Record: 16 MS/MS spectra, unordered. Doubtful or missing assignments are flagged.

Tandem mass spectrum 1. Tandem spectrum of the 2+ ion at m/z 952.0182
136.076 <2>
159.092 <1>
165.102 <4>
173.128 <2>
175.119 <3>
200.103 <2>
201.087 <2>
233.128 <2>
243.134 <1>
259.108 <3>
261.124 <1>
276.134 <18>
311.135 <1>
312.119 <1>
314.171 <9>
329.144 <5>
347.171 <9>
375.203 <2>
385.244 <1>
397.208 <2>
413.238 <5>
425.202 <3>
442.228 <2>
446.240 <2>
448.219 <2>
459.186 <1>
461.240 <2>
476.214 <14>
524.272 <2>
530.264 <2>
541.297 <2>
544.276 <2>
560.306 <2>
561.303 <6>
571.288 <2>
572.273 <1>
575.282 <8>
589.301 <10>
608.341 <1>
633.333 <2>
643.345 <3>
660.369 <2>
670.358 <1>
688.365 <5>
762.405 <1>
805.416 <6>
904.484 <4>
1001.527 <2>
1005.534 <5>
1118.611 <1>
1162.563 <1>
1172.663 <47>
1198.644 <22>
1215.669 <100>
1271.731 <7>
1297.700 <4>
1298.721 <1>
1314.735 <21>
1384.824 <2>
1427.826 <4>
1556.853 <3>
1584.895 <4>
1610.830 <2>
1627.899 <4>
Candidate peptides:
1. FQAEIVPLTVTAGK(carb)TER - 85%
Backbone bonds with an ion: 11 of 16
Annotated peaks: 175.12 (y1), 633.33 (y5), 805.42 (y7), 904.48 (y8), 1005.53 (y9), 1118.61 (y10), 1215.67 (y11), 608.34 (y11++), 1314.74 (y12), 1427.83 (y13), 1556.85 (y14), 1627.90 (y15), 276.13 (b2), 347.17 (b3), 476.21 (b4), 589.30 (b5), 688.37 (b6), 1198.64 (y11-NH3), 1297.70 (y12-NH3), 259.11 (b2-NH3), 459.19 (b4-NH3), 571.29 (b5-H2O), 572.27 (b5-NH3), 670.36 (b6-H2O), 448.22 (a4), 561.30 (a5), 660.37 (a6), 200.10 (internal QA), 201.09 (internal AE), 243.13 (internal EI), 311.14 (internal QAE-H2O), 314.17 (internal AEI), 329.14 (internal QAE), 413.24 (internal AEIV), 442.23 (internal QAEI)

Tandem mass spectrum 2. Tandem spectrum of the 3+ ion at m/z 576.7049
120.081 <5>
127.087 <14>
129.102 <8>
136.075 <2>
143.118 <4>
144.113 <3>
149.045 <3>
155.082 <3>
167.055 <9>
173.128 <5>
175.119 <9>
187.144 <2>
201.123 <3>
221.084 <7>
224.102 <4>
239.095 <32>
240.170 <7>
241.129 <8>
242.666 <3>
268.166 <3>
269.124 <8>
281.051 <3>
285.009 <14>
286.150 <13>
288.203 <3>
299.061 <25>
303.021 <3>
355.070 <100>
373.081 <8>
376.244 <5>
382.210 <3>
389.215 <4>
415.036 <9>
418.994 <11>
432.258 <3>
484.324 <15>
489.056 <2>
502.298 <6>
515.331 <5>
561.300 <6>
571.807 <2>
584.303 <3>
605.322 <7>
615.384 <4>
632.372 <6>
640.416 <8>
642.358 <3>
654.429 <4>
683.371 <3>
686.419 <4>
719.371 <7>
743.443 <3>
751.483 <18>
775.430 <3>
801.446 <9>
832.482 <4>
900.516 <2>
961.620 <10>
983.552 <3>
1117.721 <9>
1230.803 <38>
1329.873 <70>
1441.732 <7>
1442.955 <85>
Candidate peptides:
1. GGK(carb)LVIRPLPGLPVIR - 85%
Backbone bonds with an ion: 10 of 15
Annotated peaks: 175.12 (y1), 288.20 (y2), 484.32 (y4), 242.67 (y4++), 654.43 (y6), 751.48 (y7), 376.24 (y7++), 961.62 (y9), 1117.72 (y10), 1230.80 (y11), 1329.87 (y12), 1442.96 (y13), 286.15 (b3), 269.12 (b3-NH3), 382.21 (b4-NH3), 127.09 (internal PG-CO), 155.08 (internal PG), 268.17 (internal LPG)

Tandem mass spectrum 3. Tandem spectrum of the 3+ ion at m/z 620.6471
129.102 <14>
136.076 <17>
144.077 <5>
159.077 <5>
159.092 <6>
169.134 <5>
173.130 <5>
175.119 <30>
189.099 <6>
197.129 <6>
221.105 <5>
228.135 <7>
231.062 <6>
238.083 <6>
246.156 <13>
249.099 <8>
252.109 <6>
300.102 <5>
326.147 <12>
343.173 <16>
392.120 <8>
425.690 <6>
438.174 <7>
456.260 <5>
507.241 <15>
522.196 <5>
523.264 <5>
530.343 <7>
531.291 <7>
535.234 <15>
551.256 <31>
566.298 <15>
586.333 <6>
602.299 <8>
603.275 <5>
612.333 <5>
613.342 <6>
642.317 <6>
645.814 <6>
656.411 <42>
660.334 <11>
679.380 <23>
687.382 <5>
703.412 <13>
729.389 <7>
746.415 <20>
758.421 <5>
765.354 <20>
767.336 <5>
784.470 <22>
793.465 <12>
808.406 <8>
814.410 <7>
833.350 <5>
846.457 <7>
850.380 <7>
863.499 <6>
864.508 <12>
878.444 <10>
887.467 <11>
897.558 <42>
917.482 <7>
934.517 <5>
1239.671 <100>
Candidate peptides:
1. QHSADVETFVSEAIK(carb)R - 35%
Annotated peaks: 175.12 (y1), 530.34 (y4), 746.42 (y6), 767.34 (b7), 729.39 (y6-NH3), 249.10 (b2-NH3), 522.20 (b5-NH3), 850.38 (b8-H2O), 425.69 (b8-H2O++)

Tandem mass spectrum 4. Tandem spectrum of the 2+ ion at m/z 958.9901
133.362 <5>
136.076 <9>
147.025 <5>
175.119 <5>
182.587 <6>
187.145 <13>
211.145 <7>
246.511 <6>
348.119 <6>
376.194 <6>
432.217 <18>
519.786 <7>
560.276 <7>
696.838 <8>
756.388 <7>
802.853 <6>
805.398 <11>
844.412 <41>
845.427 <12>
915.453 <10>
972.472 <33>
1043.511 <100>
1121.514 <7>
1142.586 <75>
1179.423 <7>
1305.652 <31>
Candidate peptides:
1. TIEGPLYVAGAPLSDGEAR at M+1 - 90%
Backbone bonds with an ion: 8 of 18
Annotated peaks: 175.12 (y1), 432.22 (y4), 844.41 (y8), 915.45 (y9), 972.47 (y10), 1043.51 (y11), 1142.59 (y12), 1305.65 (y13), 756.39 (b7-H2O), 187.15 (a2), 211.15 (internal PL), 136.08 (imm. Y)

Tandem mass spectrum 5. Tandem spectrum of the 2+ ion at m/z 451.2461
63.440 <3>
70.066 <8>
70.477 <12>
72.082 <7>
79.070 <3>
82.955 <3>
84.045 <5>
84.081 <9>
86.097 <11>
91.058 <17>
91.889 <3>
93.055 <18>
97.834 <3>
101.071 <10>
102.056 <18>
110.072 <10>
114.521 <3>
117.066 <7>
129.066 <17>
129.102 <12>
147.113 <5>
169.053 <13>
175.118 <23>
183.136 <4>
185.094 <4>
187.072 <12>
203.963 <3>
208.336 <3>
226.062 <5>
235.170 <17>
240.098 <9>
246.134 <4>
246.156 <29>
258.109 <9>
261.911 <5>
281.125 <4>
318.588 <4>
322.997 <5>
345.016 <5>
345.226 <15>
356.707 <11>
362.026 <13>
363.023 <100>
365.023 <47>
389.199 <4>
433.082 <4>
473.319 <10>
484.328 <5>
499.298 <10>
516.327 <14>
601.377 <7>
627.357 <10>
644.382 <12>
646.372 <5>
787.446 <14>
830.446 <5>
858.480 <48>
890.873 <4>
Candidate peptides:
1. AGEQK(carb)VAR - 90%
Backbone bonds with an ion: 7 of 7
Annotated peaks: 175.12 (y1), 246.16 (y2), 345.23 (y3), 516.33 (y4), 644.38 (y5), 830.45 (y7), 129.07 (b2), 258.11 (b3), 499.30 (y4-NH3), 627.36 (y5-NH3), 240.10 (b3-H2O), 101.07 (a2), 72.08 (imm. V), 84.05 (imm. E-H2O), 102.06 (imm. E)

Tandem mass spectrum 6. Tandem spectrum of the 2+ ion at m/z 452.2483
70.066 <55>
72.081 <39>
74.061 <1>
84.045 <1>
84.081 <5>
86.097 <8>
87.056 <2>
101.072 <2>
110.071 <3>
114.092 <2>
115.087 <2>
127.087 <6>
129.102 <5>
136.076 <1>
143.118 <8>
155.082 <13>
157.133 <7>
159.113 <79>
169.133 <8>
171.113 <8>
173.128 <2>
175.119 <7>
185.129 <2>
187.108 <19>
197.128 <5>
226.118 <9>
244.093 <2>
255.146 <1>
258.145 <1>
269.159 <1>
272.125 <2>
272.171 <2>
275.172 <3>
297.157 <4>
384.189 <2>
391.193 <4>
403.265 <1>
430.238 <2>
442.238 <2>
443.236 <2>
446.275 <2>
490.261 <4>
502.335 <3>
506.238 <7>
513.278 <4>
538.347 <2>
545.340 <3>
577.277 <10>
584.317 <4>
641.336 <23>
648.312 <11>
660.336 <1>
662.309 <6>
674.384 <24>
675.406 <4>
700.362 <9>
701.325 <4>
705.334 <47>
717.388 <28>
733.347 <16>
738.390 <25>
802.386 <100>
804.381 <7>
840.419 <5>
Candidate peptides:
1. SVGDVK(carb)QK - 60%
Annotated peaks: 275.17 (y2), 446.28 (y3), 545.34 (y4), 717.39 (y6), 187.11 (b2), 129.10 (y1-H2O), 258.15 (y2-NH3), 700.36 (y6-NH3), 226.12 (b3-H2O), 159.11 (a2), 272.13 (internal VGD), 72.08 (imm. V), 84.05 (imm. Q-NH3), 84.08 (imm. K-NH3), 101.07 (imm. Q)

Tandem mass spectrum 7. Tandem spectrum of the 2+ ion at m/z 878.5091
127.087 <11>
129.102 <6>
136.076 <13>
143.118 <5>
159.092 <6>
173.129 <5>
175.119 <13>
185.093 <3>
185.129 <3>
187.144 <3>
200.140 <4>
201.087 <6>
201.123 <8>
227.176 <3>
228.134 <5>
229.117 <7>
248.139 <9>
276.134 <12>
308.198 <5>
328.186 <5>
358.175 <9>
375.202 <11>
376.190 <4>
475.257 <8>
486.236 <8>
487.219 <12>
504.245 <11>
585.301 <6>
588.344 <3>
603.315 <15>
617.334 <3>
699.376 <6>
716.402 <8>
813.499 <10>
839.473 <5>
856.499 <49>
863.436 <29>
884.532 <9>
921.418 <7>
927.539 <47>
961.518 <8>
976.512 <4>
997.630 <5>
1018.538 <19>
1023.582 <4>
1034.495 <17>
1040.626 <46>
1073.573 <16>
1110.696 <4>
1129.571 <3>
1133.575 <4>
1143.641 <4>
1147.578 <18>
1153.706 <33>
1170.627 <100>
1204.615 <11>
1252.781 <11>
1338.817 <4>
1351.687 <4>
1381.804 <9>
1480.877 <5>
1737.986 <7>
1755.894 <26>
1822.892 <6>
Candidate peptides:
1. QFVEVIIAPK(carb)ISAAAR - 90%
Backbone bonds with an ion: 10 of 15
Annotated peaks: 175.12 (y1), 475.26 (y5), 588.34 (y6), 856.50 (y8), 927.54 (y9), 1040.63 (y10), 1153.71 (y11), 1252.78 (y12), 1381.80 (y13), 1480.88 (y14), 276.13 (b2), 375.20 (b3), 504.25 (b4), 603.32 (b5), 716.40 (b6), 839.47 (y8-NH3), 1023.58 (y10-NH3), 358.18 (b3-NH3), 486.24 (b4-H2O), 487.22 (b4-NH3), 585.30 (b5-H2O), 699.38 (b6-NH3), 248.14 (a2), 173.13 (internal IS-CO), 185.13 (internal IA), 201.12 (internal IS), 227.18 (internal II), 229.12 (internal VE), 328.19 (internal VEV)

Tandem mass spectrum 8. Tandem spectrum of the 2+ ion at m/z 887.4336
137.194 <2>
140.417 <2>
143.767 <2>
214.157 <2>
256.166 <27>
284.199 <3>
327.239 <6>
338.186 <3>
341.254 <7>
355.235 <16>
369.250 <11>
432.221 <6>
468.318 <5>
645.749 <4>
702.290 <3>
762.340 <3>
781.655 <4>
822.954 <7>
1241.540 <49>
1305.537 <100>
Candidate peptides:
1. IAALVPM(ox)EQAADDAGER at M+1 - 65%
Annotated peaks: 432.22 (y4), 1305.54 (y12), 256.17 (b3), 369.25 (b4), 468.32 (b5), 1241.54 (y12-CH4SO), 341.25 (a4), 284.20 (internal ALV), 355.24 (internal AALV)

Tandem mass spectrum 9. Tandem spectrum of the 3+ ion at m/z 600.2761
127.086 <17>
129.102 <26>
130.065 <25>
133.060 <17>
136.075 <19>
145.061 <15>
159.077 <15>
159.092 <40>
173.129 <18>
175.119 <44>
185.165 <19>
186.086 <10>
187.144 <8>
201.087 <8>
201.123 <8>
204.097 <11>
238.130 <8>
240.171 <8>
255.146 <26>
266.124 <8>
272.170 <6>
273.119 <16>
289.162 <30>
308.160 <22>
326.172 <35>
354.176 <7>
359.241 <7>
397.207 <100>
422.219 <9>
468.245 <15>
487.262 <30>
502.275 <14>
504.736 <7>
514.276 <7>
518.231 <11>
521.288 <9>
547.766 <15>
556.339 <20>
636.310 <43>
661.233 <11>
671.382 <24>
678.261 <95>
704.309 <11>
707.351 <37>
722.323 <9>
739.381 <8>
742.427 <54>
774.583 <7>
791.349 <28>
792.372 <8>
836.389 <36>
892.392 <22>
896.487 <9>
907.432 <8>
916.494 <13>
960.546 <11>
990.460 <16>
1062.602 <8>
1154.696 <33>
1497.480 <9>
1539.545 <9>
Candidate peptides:
1. H(cam)AGVVDAEATIC(cam)NDNR - 65%
2. (cam)-HAGVVDAEATIC(cam)NDNR - 5%
Annotated peaks (top candidate): 175.12 (y1), 289.16 (y2), 518.23 (y4), 678.26 (y5), 791.35 (y6), 892.39 (y7), 266.12 (b2), 422.22 (b4), 521.29 (b5), 636.31 (b6), 707.35 (b7), 354.18 (b7++), 836.39 (b8), 907.43 (b9), 504.74 (b10++), 661.23 (y5-NH3), 990.46 (b10-H2O), 238.13 (a2)

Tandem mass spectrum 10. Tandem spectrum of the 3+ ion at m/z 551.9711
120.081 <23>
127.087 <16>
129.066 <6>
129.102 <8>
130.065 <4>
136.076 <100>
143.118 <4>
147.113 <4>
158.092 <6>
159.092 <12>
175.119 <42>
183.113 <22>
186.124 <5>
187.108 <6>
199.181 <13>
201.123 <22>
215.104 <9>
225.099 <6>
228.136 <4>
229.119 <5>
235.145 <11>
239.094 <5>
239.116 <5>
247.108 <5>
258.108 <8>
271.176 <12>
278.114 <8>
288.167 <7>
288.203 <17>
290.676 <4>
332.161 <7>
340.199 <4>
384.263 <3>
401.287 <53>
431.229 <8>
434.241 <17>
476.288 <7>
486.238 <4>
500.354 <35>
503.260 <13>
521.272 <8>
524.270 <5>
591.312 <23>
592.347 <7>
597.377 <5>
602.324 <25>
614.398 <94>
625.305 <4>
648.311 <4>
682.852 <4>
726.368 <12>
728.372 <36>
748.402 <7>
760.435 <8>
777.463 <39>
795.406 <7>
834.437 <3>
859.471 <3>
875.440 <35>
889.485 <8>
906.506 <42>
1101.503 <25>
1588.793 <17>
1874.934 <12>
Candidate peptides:
1. YVK(carb)SVQEYNVLLR - 75%
2. (carb)-YVKSVQEYNVLLR - 15%
Annotated peaks (top candidate): 175.12 (y1), 288.20 (y2), 401.29 (y3), 500.35 (y4), 614.40 (y5), 777.46 (y6), 906.51 (y7), 434.24 (b3), 521.27 (b4), 748.40 (b6), 158.09 (y1-NH3), 271.18 (y2-NH3), 384.26 (y3-NH3), 597.38 (y5-NH3), 760.44 (y6-NH3), 889.49 (y7-NH3), 503.26 (b4-H2O), 602.32 (b5-H2O), 235.15 (a2), 187.11 (internal SV), 228.14 (internal VQ), 258.11 (internal QE), 278.11 (internal YN), 136.08 (imm. Y)

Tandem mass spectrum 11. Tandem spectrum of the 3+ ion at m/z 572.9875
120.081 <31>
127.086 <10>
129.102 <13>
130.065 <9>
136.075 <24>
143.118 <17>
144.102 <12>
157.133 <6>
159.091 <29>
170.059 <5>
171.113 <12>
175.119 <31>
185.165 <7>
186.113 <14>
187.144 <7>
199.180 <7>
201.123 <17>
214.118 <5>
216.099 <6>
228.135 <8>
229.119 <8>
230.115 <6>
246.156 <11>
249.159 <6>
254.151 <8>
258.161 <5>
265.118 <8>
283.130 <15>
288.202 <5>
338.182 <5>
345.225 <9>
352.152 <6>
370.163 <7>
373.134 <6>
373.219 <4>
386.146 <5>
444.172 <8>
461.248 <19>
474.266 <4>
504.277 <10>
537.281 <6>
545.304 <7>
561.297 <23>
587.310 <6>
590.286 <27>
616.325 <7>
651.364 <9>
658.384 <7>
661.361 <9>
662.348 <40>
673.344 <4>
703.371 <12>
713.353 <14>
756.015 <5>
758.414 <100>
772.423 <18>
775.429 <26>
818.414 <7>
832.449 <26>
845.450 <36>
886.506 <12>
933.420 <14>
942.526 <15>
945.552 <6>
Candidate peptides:
1. KITADSVGLGLTSE(cam)LR - 75%
Annotated peaks: 175.12 (y1), 288.20 (y2), 474.27 (y3), 561.30 (y4), 662.35 (y5), 775.43 (y6), 832.45 (y7), 616.33 (b6), 772.42 (b8), 942.53 (b10), 228.14 (internal GLG)

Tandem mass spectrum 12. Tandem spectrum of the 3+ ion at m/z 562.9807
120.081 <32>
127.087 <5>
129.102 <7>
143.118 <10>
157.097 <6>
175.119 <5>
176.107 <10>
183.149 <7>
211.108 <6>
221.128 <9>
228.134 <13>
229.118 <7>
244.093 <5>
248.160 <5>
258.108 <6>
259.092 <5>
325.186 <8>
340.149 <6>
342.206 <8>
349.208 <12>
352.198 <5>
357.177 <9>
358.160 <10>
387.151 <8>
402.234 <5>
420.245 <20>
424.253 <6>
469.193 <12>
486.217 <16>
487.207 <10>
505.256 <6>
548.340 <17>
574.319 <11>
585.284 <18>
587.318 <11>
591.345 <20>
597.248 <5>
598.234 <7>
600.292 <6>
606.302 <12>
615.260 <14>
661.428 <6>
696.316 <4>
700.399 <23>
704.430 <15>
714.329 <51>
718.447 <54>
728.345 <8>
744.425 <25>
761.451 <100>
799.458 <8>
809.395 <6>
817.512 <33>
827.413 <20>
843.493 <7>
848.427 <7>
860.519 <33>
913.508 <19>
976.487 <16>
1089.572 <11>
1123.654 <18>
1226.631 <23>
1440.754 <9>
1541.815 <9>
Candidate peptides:
1. VQEEVEIVGIK(carb)ATTK - 90%
Backbone bonds with an ion: 12 of 14
Annotated peaks: 248.16 (y2), 349.21 (y3), 420.25 (y4), 591.35 (y5), 704.43 (y6), 761.45 (y7), 860.52 (y8), 228.13 (b2), 357.18 (b3), 486.22 (b4), 585.28 (b5), 714.33 (b6), 827.41 (b7), 129.10 (y1-H2O), 402.23 (y4-H2O), 574.32 (y5-NH3), 744.43 (y7-NH3), 843.49 (y8-NH3), 211.11 (b2-NH3), 340.15 (b3-NH3), 469.19 (b4-NH3), 696.32 (b6-H2O), 809.40 (b7-H2O), 157.10 (internal VG), 229.12 (internal EV), 258.11 (internal QE), 259.09 (internal EE), 358.16 (internal EEV), 387.15 (internal QEE), 487.21 (internal EEVE)

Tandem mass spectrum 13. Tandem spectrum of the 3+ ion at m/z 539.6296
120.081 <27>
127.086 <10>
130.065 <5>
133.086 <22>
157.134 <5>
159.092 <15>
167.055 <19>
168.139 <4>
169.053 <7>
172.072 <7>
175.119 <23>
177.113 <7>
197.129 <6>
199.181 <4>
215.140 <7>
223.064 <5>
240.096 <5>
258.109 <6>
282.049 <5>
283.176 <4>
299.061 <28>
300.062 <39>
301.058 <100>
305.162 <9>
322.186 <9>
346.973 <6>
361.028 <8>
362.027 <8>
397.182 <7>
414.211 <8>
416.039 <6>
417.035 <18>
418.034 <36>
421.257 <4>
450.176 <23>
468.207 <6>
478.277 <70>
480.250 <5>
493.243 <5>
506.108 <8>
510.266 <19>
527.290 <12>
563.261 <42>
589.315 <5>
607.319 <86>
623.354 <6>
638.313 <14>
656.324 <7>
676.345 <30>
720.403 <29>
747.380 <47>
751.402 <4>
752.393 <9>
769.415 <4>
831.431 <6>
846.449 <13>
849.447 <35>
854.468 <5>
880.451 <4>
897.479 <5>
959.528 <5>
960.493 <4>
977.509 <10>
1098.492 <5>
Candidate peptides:
1. GNAK(carb)IIQELEGVFR - 90%
Backbone bonds with an ion: 11 of 13
Annotated peaks: 175.12 (y1), 322.19 (y2), 421.26 (y3), 478.28 (y4), 607.32 (y5), 720.40 (y6), 849.45 (y7), 977.51 (y8), 172.07 (b2), 414.21 (b4), 527.29 (b5), 897.48 (b8), 305.16 (y2-NH3), 589.32 (y5-H2O), 831.43 (y7-H2O), 480.25 (y8-H2O++), 397.18 (b4-NH3), 510.27 (b5-NH3), 623.35 (b6-NH3), 880.45 (b8-NH3), 120.08 (imm. F)

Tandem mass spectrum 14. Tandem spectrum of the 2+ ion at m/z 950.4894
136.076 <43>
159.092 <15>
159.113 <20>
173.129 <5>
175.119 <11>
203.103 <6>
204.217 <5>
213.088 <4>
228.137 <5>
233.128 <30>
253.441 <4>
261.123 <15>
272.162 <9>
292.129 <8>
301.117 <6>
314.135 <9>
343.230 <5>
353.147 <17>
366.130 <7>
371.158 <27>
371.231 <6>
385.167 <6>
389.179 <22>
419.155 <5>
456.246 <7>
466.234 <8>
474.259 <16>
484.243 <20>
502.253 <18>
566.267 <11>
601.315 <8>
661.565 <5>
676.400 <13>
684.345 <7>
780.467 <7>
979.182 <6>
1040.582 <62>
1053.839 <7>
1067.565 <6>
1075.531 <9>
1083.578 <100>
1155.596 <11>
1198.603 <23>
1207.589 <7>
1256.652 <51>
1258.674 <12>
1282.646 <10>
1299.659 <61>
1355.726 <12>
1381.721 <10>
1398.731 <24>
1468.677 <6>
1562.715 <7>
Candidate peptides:
1. ETTGLVTDPYFSGTK(carb)LK - 35%
Annotated peaks: 676.40 (y6), 1083.58 (y9), 1198.60 (y10), 1299.66 (y11), 1398.73 (y12), 502.25 (b5), 601.32 (b6), 1282.65 (y11-NH3), 1381.72 (y12-NH3), 213.09 (b2-H2O), 314.14 (b3-H2O), 371.16 (b4-H2O), 484.24 (b5-H2O), 684.35 (b7-H2O), 203.10 (a2), 474.26 (a5), 233.13 (internal PY-CO), 261.12 (internal PY), 272.16 (internal TGL), 292.13 (internal FSG), 371.23 (internal TGLV), 136.08 (imm. Y)

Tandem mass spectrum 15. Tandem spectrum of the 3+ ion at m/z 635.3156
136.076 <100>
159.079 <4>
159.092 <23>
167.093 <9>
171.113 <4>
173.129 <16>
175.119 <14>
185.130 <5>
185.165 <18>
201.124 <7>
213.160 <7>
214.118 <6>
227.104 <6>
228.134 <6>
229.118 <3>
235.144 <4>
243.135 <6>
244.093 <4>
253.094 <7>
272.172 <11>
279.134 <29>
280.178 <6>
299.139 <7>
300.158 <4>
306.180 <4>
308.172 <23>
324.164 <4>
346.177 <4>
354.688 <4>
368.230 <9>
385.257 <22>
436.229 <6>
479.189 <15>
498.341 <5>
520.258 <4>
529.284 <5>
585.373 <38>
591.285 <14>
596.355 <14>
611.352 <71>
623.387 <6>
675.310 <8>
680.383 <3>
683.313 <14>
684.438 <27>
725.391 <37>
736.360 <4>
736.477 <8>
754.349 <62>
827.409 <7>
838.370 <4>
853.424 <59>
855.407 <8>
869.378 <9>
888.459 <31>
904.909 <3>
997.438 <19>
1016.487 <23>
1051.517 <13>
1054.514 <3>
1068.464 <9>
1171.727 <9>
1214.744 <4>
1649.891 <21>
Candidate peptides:
1. H(cam)LPDYAVYYNPEPLR - 65%
2. (cam)-HLPDYAVYYNPEPLR - 5%
Annotated peaks (top candidate): 175.12 (y1), 385.26 (y3), 611.35 (y5), 306.18 (y5++), 725.39 (y6), 888.46 (y7), 1051.52 (y8), 308.17 (b2), 520.26 (b4), 683.31 (b5), 754.35 (b6), 853.42 (b7), 1016.49 (b8), 368.23 (y3-NH3), 354.69 (y6-NH3++), 167.09 (a1), 280.18 (a2), 171.11 (internal AV), 227.10 (internal PE), 136.08 (imm. Y)

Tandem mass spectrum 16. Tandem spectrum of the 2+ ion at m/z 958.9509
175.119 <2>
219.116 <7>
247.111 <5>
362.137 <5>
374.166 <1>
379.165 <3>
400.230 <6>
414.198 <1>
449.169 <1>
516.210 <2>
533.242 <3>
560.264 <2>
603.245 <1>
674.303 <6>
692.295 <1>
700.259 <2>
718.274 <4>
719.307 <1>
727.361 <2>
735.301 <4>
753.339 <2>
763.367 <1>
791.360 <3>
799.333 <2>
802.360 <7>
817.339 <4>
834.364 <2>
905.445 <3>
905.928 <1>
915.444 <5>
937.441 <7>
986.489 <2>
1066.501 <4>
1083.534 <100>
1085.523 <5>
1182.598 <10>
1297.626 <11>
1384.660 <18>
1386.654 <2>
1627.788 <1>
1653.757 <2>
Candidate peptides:
1. M(ox)VDK(carb)SDVPALQNC(cam)PQR - 90%
Backbone bonds with an ion: 13 of 15
Annotated peaks: 175.12 (y1), 400.23 (y3), 560.26 (y4), 674.30 (y5), 802.36 (y6), 915.44 (y7), 986.49 (y8), 1083.53 (y9), 1182.60 (y10), 1297.63 (y11), 1384.66 (y12), 247.11 (b2), 362.14 (b3), 533.24 (b4), 735.30 (b6), 834.36 (b7), 1066.50 (y9-NH3), 1653.76 (y14-NH3), 516.21 (b4-NH3), 603.25 (b5-NH3), 718.27 (b6-NH3), 817.34 (b7-NH3), 219.12 (a2), 374.17 (internal DK(carb)S)

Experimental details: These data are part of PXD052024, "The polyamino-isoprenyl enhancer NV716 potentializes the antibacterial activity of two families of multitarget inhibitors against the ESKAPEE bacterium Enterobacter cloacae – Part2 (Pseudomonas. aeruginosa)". Sample origin: Pseudomonas aeruginosa BWHPSA046. Enzymatic digestion was performed using trypsin. Spectrometer: Q Exactive Plus. The software merged each recognised isotope cluster into one peak at charge 1.